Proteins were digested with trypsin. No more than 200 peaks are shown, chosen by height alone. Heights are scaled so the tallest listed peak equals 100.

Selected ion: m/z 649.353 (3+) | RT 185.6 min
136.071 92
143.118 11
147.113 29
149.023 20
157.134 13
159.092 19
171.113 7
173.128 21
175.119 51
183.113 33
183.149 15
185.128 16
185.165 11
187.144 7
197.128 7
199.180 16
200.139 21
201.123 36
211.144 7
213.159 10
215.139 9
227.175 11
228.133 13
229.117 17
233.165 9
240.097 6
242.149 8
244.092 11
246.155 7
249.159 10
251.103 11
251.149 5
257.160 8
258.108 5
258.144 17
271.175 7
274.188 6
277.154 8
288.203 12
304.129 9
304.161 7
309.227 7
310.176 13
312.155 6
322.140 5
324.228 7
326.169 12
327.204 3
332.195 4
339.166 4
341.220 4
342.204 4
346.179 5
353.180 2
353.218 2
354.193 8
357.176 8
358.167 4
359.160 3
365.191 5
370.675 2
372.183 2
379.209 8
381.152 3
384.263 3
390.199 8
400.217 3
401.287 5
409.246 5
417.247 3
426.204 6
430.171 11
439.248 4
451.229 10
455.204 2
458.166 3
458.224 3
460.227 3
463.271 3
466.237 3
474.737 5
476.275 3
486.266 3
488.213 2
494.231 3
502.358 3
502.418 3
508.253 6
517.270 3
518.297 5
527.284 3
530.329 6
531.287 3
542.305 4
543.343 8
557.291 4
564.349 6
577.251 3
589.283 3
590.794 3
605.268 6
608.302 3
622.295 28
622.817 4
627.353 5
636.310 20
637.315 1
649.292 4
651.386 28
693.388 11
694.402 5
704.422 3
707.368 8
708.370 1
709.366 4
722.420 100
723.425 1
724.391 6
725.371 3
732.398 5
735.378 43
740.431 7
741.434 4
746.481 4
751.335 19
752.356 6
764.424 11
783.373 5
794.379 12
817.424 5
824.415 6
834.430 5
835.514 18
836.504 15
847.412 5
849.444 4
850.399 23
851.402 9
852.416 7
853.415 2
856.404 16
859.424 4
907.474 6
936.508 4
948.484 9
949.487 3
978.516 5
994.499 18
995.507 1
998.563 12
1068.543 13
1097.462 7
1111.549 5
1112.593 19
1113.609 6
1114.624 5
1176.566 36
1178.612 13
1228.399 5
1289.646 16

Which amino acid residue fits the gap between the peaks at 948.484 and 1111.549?
Here the gap is 163.065, a match for tyrosine (Y) with its residue mass of 163.063.

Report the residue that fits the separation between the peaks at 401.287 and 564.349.
The residue matching the gap of 163.062 is tyrosine (Y), residue mass 163.063.

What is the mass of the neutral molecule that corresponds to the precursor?
Using (m/z − 1.00728) × 3, the mass is 1945.037 Da.

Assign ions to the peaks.
175.119 [y1 +R] | 288.203 [y2 +L] | 401.287 [y3 +L] | 564.349 [y4 +Y] | 651.386 [y5 +S] | 722.420 [y6 +A] | 835.514 [y7 +L] | 998.563 [y8 +Y] | 242.149 [b2 +IQ] | 379.209 [b3 +H] | 508.253 [b4 +E] | 622.295 [b5 +N] | 735.378 [b6 +I] | 948.484 [b8 +VN] | 1111.549 [b9 +Y] | 271.175 [y2-NH3] | 384.263 [y3-NH3] | 409.246 [y7-H2O^2] | 605.268 [b5-NH3] | 817.424 [b7-NH3] | 466.237 [b8-NH3^2] | 304.129 [int. ASY-H2O] | 322.140 [int. ASY] | 327.204 [int. NIV] | 339.166 [int. ENI-H2O] | 357.176 [int. ENI] | 381.152 [int. HEN] | 723.425 [y6 iso1] | 949.487 [b8 iso1]

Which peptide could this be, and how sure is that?
IQHENIVNYLASYLLR, 0.99

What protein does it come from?
non-specific serine/threonine protein kinase (G4VIN1), residues 242 to 257.

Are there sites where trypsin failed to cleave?
The peptide contains none.